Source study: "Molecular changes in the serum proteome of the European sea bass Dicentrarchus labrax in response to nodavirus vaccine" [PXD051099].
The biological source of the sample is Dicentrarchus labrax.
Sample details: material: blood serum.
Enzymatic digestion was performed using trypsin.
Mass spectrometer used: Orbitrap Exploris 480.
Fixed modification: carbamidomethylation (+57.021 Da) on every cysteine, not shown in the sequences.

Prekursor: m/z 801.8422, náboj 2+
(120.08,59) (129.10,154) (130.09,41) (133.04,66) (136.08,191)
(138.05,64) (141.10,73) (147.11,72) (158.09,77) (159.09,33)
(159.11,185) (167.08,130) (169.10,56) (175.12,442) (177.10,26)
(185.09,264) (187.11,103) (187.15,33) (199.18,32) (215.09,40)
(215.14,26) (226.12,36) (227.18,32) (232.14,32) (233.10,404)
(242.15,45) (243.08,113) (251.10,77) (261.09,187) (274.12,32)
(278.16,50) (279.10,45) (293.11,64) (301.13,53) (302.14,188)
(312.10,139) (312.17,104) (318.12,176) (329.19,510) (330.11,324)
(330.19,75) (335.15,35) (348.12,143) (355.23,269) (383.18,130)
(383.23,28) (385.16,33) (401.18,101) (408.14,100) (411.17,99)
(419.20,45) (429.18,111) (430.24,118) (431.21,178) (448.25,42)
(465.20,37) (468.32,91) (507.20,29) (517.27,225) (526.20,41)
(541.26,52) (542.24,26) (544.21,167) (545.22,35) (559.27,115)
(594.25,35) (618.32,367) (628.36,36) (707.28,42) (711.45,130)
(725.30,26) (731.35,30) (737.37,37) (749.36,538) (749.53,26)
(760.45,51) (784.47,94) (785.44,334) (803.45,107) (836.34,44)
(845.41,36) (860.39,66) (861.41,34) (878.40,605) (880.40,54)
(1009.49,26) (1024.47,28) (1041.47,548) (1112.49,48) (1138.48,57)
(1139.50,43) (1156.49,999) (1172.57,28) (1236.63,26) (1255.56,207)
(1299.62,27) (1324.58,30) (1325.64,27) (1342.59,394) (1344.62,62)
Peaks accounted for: {"y(1)": 175.12, "y(2)": 232.14, "y(3)": 329.19, "y(4)": 430.24, "y(5)": 517.27, "y(6)": 618.32, "y(7)": 749.36, "y(8)": 878.40, "y(9)": 1041.47, "y(10)": 1156.49, "y(11)": 1255.56, "y(12)": 1342.59, "b(2)": 261.09, "b(3)": 348.12, "y(1)-NH3": 158.09, "y(3)-NH3": 312.17, "y(7)-H2O": 731.35, "y(8)-H2O": 860.39, "y(10)-H2O": 1138.48, "y(12)-H2O": 1324.58, "b(2)-H2O": 243.08, "b(3)-H2O": 330.11, "b(4)-H2O": 429.18, "b(5)-H2O": 544.21, "a(2)": 233.10, "int(SV-CO)": 159.11, "int(SV-H2O)": 169.10, "int(SV)": 187.11, "int(DY-CO)": 251.10, "int(DY)": 279.10, "int(YE)": 293.11, "int(SVD)": 302.14, "int(DYE)": 408.14, "Y immonium": 136.08}
Sequence: EMSVDYEMTSTPGR (0.99)
Modified residues: none; Monoisotopic mass: 1601.6702 Da; Matched intensity: 63%; Bond coverage: 12 of 13; Residues whose order the peaks leave open: E1-M2